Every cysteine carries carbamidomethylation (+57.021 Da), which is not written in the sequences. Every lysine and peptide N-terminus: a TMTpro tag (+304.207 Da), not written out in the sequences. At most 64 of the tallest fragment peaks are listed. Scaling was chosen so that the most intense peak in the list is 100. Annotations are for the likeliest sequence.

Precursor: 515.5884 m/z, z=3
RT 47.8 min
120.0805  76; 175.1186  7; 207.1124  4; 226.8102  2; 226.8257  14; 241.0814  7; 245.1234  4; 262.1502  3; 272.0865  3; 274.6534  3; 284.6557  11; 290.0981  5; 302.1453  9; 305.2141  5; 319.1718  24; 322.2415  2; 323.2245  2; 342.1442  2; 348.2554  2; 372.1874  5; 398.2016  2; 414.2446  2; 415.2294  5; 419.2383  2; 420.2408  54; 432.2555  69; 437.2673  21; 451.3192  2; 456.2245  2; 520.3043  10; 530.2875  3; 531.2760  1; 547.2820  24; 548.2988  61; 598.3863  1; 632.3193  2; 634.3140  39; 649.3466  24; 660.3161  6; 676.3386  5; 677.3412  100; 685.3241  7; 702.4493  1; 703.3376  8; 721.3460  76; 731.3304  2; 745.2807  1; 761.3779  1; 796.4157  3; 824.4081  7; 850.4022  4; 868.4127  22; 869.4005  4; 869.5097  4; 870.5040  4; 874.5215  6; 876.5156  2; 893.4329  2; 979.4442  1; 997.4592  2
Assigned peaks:
- y1, 175.1186
- y2, 262.1502
- y3, 319.1718
- y4, 432.2555
- y5, 547.2820
- y6, 634.3140
- y7, 721.3460
- y8, 868.4127
- y9, 997.4592
- b1, 420.2408
- b2, 548.2988
- b3, 677.3412
- b4, 824.4081
- y2-17, 245.1234
- y3-17, 302.1453
- y4-18, 414.2446
- y4-17, 415.2294
- y7-18, 703.3376
- y8-18, 850.4022
- y9-18, 979.4442
- b2-18, 530.2875
- b2-17, 531.2760
- b3-17, 660.3161
- b5-18, 893.4329
- a2, 520.3043
- a3, 649.3466
- a4, 796.4157
- internal SSD-18, 272.0865
- internal SSD, 290.0981
- imm F, 120.0805
- tag ion, 305.2141
Proposed peptides:
* DQEFSSDLGSR, 0.99
Modifications: only the fixed ones; Elemental formula: C58[13C]7H102N16[15N]2O25; Monoisotopic mass: 1543.7439 Da; Precursor mass error: -0.3 ppm; Explained intensity: 84%; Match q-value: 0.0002; Precursor neutral mass: 1543.743 Da

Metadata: The protein sample was treated with trypsin for digestion. Instrument | Orbitrap Fusion Lumos.